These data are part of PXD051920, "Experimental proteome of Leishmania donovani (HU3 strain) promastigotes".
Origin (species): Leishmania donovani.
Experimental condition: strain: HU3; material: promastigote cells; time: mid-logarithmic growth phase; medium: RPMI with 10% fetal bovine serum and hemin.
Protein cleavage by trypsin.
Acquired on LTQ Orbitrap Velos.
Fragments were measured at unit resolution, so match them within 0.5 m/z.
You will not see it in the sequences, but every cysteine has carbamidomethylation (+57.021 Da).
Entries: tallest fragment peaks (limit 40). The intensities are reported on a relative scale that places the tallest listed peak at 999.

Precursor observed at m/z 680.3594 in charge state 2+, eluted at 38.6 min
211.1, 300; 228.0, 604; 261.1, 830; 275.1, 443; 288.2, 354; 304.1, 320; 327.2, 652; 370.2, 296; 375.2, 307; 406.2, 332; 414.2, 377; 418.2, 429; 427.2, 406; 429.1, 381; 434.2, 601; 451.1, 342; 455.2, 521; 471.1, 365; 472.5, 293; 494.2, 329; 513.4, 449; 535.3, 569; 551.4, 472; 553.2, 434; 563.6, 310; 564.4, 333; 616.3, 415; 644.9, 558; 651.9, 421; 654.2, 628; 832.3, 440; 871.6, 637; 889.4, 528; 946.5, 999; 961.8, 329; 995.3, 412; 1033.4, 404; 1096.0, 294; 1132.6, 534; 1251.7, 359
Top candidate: VQVSGGSGQQGSLR (secure)
Modified residues: none | Theoretical neutral mass: 1358.6902 Da | Mass error: +10.3 ppm | Backbone bonds with an ion: 7 of 13 | Observed mass: 1358.704 Da
Annotation:
ion	m/z
b2-NH3	211.1
b2	228.0
y2	288.2
b3	327.2
y3	375.2
b4	414.2
b5	471.1
b8-H2O	654.2
y8	832.3
y9	889.4
y10	946.5
y11	1033.4
y12	1132.6